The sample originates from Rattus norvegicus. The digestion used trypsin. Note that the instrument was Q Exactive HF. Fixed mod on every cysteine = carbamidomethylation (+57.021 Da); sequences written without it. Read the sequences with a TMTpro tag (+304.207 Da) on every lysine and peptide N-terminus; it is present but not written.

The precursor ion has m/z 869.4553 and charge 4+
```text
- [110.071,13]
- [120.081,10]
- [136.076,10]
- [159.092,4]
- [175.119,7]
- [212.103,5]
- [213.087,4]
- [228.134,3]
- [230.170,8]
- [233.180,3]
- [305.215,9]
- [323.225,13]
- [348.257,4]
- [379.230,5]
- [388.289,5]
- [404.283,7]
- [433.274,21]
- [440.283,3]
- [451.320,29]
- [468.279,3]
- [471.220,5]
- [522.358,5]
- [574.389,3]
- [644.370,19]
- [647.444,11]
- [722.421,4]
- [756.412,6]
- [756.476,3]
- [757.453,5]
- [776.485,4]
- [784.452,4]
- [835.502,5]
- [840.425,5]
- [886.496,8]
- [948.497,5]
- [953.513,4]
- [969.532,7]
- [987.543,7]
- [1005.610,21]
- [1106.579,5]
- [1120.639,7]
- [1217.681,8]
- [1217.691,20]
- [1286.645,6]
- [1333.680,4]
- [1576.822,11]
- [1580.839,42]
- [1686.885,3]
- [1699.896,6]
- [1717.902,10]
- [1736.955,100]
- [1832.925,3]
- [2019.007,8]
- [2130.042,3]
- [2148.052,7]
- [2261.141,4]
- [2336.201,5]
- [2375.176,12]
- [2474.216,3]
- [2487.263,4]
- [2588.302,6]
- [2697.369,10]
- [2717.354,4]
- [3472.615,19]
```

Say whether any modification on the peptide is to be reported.
Yes, the peptide bears deamidation on N18.

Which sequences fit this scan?
QPNLETINLEWDHPEHPN(+0.98)GILIGYTLR, 99%

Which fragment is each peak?
175.12 [y1] | 722.42 [y6] | 835.50 [y7] | 1005.61 [y9] | 1120.64 [y10] | 1217.69 [y11] | 1580.84 [y14] | 1717.90 [y15] | 1832.93 [y16] | 2019.01 [y17] | 2148.05 [y18] | 2261.14 [y19] | 2375.18 [y20] | 433.27 [b1] | 644.37 [b3] | 757.45 [b4] | 886.50 [b5] | 987.54 [b6] | 1699.90 [y15-H2O] | 2130.04 [y18-H2O] | 1286.65 [y22-NH3^2] | 969.53 [b6-H2O] | 212.10 [int. PN] | 213.09 [int. PN(+0.98)] | 228.13 [int. NL] | 110.07 [imm H] | 136.08 [imm Y] | 159.09 [imm W] | 305.22 [tag ion]

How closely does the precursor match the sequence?
Theory gives m/z 869.4549; the error is then +0.5 ppm.